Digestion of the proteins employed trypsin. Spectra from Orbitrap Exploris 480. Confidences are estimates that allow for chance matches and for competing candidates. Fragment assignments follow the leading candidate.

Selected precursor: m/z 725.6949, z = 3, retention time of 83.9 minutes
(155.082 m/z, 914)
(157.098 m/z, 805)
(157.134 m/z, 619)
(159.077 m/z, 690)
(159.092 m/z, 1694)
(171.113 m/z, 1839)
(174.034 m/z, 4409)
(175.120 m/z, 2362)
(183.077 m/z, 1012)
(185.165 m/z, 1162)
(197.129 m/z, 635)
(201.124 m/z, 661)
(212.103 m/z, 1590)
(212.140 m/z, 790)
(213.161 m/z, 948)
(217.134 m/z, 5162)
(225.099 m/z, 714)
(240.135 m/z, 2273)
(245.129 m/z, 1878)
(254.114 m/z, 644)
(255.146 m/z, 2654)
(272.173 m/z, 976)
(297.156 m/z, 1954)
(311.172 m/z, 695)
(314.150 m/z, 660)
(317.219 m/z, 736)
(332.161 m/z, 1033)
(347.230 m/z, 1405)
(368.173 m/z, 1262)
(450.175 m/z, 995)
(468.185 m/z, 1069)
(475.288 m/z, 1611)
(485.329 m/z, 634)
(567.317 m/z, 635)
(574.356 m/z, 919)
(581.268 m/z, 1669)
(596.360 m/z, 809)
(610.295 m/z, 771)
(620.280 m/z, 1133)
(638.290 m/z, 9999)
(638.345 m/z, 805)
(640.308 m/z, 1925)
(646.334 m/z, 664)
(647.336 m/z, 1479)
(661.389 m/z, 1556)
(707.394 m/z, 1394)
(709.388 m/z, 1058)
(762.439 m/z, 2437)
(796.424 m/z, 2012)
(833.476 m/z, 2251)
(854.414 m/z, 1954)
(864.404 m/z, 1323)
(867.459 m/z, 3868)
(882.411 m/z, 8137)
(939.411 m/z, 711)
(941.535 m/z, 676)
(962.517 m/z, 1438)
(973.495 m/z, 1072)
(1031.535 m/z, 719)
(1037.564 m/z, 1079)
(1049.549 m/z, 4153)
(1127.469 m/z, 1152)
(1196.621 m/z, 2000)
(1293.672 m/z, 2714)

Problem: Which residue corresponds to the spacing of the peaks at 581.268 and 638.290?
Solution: Gap: 57.022 | Match: glycine (G) | Residue mass: 57.021

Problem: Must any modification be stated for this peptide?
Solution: No reportable modification.

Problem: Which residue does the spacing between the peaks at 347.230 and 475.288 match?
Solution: A gap of 128.058 fits glutamine (Q), residue mass 128.059.

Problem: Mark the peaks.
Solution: 347.230 (y3 +SLK), 475.288 (y4 +Q), 574.356 (y5 +V), 661.389 (y6 +S), 762.439 (y7 +T), 833.476 (y8 +A), 962.517 (y9 +E), 1049.549 (y10 +S), 1196.621 (y11 +F), 1293.672 (y12 +P), 647.336 (y12²⁺), 225.099 (b2 +HS), 468.185 (b5 +AGD), 581.268 (b6 +L), 638.290 (b7 +G), 368.173 (b8²⁺ +P), 882.411 (b9 +F), 1031.535 (y10-H2O), 450.175 (b5-H2O), 620.280 (b7-H2O), 864.404 (b9-H2O), 610.295 (a7), 854.414 (a9), 155.082 (int GP), 159.077 (int SA), 171.113 (int LG), 201.124 (int SL), 217.134 (int PF-CO), 245.129 (int PF), 314.150 (int PFS-H2O), 332.161 (int PFS)

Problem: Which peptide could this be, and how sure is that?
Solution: HSAGDLGPFPFSEATSVQSLK
Estimated confidence: 99%
Other contenders: -